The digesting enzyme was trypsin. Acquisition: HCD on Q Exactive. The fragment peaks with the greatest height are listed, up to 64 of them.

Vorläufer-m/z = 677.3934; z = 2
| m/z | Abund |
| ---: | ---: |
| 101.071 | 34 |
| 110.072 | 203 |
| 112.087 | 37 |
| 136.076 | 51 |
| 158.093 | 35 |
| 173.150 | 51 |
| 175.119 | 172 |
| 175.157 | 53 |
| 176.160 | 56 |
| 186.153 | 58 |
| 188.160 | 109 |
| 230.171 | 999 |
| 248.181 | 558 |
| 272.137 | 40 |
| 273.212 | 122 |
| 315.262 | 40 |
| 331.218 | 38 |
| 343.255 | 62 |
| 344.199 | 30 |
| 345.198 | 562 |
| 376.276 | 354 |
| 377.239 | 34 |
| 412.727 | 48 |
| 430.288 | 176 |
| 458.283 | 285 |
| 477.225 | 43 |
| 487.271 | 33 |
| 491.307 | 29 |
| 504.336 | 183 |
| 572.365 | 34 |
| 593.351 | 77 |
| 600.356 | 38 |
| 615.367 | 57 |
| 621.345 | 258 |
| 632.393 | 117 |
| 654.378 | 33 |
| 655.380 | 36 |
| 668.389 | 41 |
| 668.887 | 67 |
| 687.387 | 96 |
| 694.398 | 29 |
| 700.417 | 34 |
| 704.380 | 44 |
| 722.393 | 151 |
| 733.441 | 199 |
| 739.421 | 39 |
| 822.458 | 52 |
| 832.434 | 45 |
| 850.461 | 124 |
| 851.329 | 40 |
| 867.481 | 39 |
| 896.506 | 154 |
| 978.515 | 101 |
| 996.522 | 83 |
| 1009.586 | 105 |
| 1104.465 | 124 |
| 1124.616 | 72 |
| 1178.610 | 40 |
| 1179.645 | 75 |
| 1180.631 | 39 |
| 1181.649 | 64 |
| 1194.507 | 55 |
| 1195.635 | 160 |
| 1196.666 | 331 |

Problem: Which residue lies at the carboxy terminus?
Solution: Lysine (K).

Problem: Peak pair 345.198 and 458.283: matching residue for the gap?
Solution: A residue mass of 113.084, that of leucine or isoleucine (L/I), matches the observed gap of 113.085.

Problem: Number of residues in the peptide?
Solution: Length: 7 residues.

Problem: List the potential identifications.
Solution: (+229.16)-DLYTQQK(+229.16)
Conf.: 0.99

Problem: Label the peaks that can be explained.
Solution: {"y1": 376.276, "y2": 504.336, "y3": 632.393, "y4": 733.441, "y5": 896.506, "y6": 1009.586, "b1": 345.198, "b2": 458.283, "b3": 621.345, "b4": 722.393, "b6": 978.515, "y3-17": 615.367, "b4-18": 704.380, "b5-18": 832.434, "a2": 430.288, "a3": 593.351, "a4": 694.398, "precursor-18^2": 668.389, "precursor-17^2": 668.887, "Imm-Q": 101.071, "Imm-Y": 136.076, "whole tag": 230.171}

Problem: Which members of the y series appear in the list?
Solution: y1, y2, y3, y4, y5 and y6.